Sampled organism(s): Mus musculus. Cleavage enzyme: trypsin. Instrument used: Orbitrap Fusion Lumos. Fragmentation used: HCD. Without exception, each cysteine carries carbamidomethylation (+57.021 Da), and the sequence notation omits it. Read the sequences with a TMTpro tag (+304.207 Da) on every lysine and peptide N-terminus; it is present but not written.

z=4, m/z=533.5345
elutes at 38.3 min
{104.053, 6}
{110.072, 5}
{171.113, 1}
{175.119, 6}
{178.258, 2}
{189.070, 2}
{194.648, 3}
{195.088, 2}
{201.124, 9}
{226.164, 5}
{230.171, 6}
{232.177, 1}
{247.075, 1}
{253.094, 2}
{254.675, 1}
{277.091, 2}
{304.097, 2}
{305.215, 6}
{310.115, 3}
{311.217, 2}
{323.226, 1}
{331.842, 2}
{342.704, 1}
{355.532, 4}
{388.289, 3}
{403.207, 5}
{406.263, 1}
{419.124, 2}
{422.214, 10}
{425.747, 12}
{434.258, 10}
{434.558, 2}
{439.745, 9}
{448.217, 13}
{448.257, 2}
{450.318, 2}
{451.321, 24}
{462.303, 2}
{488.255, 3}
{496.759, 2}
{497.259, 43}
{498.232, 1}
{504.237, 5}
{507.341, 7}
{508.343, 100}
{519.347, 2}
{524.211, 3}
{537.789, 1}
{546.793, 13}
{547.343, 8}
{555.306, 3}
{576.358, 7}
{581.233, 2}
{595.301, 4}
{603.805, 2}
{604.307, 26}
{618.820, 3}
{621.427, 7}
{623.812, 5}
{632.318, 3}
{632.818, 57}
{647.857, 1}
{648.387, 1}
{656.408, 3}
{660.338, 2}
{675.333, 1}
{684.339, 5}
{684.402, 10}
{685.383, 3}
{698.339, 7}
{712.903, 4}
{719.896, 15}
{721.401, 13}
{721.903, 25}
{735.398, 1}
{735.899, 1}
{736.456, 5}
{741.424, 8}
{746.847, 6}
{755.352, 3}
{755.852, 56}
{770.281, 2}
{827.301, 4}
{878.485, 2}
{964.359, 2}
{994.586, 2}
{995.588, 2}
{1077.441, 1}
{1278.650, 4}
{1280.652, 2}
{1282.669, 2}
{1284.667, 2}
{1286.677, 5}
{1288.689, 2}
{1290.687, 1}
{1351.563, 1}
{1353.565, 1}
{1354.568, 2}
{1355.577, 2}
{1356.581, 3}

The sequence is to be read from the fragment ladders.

The neutral mass is 2130.109 Da for the 4+ precursor at m/z 533.5345.

Series: y; read from: C-terminus; start: water plus a proton (19.018):
y1 451.321: +432.303 = K(+304.21)
y2 508.343: +57.022 = G
y3 621.427: +113.084 = L/I
y4 736.456: +115.029 = D
Last y -> MH+ (whole peptide): 1394.66 = a stretch that the mass alone does not identify

b series, reading in from the N-terminus, initial value a proton (1.007):
b1 434.258: +433.251 = E with the terminal +304.21
b2 547.343: +113.085 = L/I
b3 684.402: +137.059 = H
b4 741.424: +57.022 = G
b5 878.485: +137.061 = H

From b 878.485, y 736.456 and the neutral mass: 517.18 = a stretch that the mass alone does not identify

What the steps support is ELHGH[517.18 Da]DLGK; they leave the rest open. I and L are not distinguished.

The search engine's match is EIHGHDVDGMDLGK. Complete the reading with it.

517.18 Da is DVDGM, whose residues add up to 517.184.
The whole peptide comes to 2130.102 Da, against 2130.109 measured.

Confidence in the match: almost certain
Marked peaks:
* 104.053 = imm(M)
* 110.072 = imm(H)
* 171.113 = internal-LG
* 189.070 = internal-GM
* 195.088 = internal-HG
* 226.164 = y(1)^2+
* 247.075 = internal-MD
* 253.094 = internal-HD
* 254.675 = y(2)^2+
* 304.097 = internal-DGM
* 305.215 = cleaved tag
* 310.115 = internal-GHD
* 311.217 = y(3)^2+
* 331.842 = b(6)^3+
* 342.704 = b(3)^2+
* 403.207 = b(8)^3+
* 406.263 = a(1)
* 419.124 = internal-DGMD
* 422.214 = b(9)^3+
* 434.258 = b(1)
* 439.745 = b(5)^2+
* 451.321 = y(1)
* 488.255 = b(6)-H2O^2+
* 497.259 = b(6)^2+
* 504.237 = b(11)^3+
* 508.343 = y(2)
* 519.347 = a(2)
* 537.789 = b(7)-H2O^2+
* 546.793 = b(7)^2+
* 547.343 = b(2)
* 595.301 = b(8)-H2O^2+
* 604.307 = b(8)^2+
* 621.427 = y(3)
* 623.812 = b(9)-H2O^2+
* 632.818 = b(9)^2+
* 656.408 = a(3)
* 684.402 = b(3)
* 698.339 = b(10)^2+
* 736.456 = y(4)
* 741.424 = b(4)
* 746.847 = b(11)-H2O^2+
* 755.852 = b(11)^2+
* 878.485 = b(5)